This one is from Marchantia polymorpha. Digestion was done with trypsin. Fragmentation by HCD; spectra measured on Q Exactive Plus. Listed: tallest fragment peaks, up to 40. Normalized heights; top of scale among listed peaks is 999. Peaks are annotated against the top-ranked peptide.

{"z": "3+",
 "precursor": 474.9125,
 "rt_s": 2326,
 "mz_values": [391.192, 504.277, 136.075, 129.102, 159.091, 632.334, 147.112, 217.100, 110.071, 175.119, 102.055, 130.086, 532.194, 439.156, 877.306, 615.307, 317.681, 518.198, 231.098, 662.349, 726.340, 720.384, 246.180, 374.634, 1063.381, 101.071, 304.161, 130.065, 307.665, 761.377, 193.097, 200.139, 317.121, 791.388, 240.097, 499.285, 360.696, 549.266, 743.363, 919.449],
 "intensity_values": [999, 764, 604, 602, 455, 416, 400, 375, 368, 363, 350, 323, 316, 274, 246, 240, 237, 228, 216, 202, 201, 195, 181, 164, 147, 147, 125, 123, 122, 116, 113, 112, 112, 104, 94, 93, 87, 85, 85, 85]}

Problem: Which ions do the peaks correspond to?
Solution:
  175.12 y1 +R
  304.16 y2 +E
  391.19 y3 +S
  504.28 y4 +L
  632.33 y5 +Q
  761.38 y6 +E
  499.29 b5
  662.35 b6 +Y
  791.39 b7 +E
  919.45 b8 +Q
  615.31 y5-NH3
  307.67 y5-H2O++
  743.36 y6-H2O
  101.07 immonium Q
  102.06 immonium E
  136.08 immonium Y

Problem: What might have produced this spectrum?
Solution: {"LKEAGYEQLSER": "confident"}

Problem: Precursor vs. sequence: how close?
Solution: The error is +0.4 ppm, given a calculated m/z of 474.9123.

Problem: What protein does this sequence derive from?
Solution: Aspartyl aminopeptidase (AXG93_1712s1670, A0A176VZ18), residues 171 to 182.

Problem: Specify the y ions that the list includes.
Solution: y1, y2, y3, y4, y5 and y6.